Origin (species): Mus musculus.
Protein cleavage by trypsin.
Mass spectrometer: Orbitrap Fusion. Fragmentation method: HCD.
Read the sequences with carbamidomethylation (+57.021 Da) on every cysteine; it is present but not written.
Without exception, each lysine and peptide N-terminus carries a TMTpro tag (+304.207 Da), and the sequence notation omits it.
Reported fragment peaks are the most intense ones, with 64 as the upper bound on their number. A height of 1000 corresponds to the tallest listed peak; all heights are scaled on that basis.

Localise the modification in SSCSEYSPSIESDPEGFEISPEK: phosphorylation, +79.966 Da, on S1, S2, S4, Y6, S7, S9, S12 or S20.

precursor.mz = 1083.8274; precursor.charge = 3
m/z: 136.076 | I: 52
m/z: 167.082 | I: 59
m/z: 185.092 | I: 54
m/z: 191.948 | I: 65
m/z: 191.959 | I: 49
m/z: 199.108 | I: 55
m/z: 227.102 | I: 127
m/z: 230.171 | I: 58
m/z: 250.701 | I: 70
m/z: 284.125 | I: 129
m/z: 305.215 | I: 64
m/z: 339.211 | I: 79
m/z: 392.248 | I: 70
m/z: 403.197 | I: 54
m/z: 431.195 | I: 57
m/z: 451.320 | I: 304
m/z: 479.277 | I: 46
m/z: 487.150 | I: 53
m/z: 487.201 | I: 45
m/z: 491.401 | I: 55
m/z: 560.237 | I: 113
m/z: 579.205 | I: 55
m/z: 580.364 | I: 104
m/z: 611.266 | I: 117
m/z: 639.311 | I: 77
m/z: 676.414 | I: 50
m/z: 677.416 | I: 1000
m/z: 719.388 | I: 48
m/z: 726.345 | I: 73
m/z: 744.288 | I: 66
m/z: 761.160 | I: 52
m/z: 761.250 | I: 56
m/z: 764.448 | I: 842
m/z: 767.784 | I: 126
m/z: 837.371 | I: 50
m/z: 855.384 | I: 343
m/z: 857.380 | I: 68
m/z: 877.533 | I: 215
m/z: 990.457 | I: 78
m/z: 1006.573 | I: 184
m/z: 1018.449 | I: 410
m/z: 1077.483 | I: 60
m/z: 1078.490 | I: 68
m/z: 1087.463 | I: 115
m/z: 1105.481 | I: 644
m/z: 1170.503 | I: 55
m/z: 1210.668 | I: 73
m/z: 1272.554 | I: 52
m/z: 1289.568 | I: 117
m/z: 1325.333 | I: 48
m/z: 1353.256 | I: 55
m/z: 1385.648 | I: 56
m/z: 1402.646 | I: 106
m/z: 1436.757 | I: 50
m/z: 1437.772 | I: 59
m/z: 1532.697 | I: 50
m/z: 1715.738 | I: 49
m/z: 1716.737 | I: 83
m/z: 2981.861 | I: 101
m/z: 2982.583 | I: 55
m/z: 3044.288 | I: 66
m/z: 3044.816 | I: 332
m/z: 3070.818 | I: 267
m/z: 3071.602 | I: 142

Result: site S12, SSCSEYSPSIES[Phospho]DPEGFEISPEK. For b9 at 1289.568 and b10 at 1402.646, S12 gives a match and placement on S9 gives none. S12 accounts for b7 at 1105.481, b9 at 1289.568 and b10 at 1402.646, which S7 cannot do. The ions b6 at 1018.449, b7 at 1105.481 and b9 at 1289.568 fit S12 and not Y6.

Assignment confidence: 0.99
Matched peaks:
136.08	Y immonium
167.08	internal SP-H2O
185.09	internal SP
199.11	internal PE-CO
227.10	internal PE
284.13	internal PEG
305.22	whole tag
339.21	y3++
392.25	b1
431.20	internal PEGF
451.32	y1
479.28	b2
560.24	internal PEGFE
580.36	y2
639.31	b3
677.42	y3
726.35	b4
764.45	y4
837.37	b5-H2O
855.38	b5
877.53	y5
990.46	a6
1006.57	y6
1018.45	b6
1077.48	a7
1078.49	a7 iso1
1087.46	b7-H2O
1105.48	b7
1210.67	y8
1289.57	b9
1402.65	b10
1436.76	y10
1437.77	y10 iso1
1715.74	b13-H3PO4
1716.74	b13-H3PO4 iso1